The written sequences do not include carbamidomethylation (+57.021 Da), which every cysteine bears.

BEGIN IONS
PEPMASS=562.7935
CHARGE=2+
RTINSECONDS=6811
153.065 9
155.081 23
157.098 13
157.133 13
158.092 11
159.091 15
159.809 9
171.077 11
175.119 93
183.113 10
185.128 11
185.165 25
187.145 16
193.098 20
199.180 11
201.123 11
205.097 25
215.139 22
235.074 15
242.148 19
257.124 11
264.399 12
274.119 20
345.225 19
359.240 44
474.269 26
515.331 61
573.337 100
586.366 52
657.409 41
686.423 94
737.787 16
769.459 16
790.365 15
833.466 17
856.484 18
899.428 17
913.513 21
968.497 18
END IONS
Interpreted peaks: 157.133 -> internal-AL-CO | 158.092 -> y1-NH3 | 175.119 -> y1 | 185.128 -> internal-AL | 205.097 -> b2 | 235.074 -> internal-SM[Oxidation] | 274.119 -> b3-H2O | 359.240 -> y3 | 474.269 -> y4 | 573.337 -> y5 | 686.423 -> y6 | 769.459 -> y7-CH4SO | 833.466 -> y7 | 913.513 -> y9-CH4SO
Peptide candidates:
1. FGSM[Oxidation]IVDALR, probability 99%
Chemical formula: C49H81N13O15S
Calculated monoisotopic mass: 1123.5696 Da
Precursor error: +2.5 ppm
Intensity explained: 51%
Cleavages seen: 7 of 9
Protein match: Acetyl-coa carboxylase (ACC, B5YMF5)
Position in protein: 1852-1861

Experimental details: Sample conditions: organism: Thalassiosira pseudonana; strain: CCMP1335; material: whole cells; treatment: cobalt added (no zinc); time: log phase; medium: EDTA-buffered trace metal seawater medium. Proteolysis was carried out with trypsin. The mass spectrometer used for acquisition was Q Exactive.